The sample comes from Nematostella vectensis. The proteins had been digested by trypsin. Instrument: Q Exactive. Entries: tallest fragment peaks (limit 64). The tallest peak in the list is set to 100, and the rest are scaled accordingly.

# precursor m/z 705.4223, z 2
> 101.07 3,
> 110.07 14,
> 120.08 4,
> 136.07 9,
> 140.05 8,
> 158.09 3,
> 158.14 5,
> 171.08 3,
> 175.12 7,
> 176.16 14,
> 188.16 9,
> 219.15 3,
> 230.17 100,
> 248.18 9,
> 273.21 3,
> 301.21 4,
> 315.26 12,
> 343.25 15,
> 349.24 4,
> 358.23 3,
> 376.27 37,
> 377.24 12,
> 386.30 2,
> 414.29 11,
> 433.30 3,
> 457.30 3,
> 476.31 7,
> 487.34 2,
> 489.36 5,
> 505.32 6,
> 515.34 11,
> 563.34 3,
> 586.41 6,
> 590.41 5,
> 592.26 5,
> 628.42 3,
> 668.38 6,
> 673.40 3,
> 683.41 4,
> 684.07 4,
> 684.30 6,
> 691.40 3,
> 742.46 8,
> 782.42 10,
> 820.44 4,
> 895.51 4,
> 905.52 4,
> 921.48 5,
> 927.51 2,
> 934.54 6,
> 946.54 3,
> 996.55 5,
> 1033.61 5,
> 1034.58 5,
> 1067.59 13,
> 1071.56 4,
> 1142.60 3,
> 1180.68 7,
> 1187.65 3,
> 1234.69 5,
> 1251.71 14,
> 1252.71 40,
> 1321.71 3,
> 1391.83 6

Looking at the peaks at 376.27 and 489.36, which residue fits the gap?
Here the gap is 113.09, a match for leucine or isoleucine (L/I) with its residue mass of 113.08.

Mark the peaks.
101.07 Imm-Q | 120.08 Imm-F | 230.17 intact tag | 349.24 a1 | 376.27 y1 | 377.24 b1 | 476.31 b2 | 489.36 y2 | 563.34 b3 | 590.41 y3 | 691.40 b4 | 820.44 b5 | 921.48 b6 | 934.54 y6 | 1033.61 y7 | 1034.58 b7

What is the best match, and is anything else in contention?
(tmt)-FVSQETLK(tmt) 99%